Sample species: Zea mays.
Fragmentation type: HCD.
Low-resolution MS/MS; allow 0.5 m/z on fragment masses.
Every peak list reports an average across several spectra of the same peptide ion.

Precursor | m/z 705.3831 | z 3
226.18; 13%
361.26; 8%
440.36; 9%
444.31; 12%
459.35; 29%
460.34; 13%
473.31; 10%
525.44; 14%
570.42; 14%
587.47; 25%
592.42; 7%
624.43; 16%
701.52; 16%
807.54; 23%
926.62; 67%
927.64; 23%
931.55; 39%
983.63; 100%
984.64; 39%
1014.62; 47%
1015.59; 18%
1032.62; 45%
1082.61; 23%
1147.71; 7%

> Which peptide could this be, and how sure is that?
1) KLC[Carbamidomethyl]AVMLDTVGPELQVVNK 0.99

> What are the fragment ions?
459.35  y4+
473.31  b4+
570.42  y5-NH3+
587.47  y5+
592.42  y11++
926.62  y8+
931.55  b8+
983.63  y9+
1014.62  b9-H2O+
1015.59  b9-H2O+ M+1
1032.62  b9+
1082.61  y10+

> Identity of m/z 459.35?
That's y4+ at m/z 459.35, in other words the last 4 residues (VVNK), charge 1+.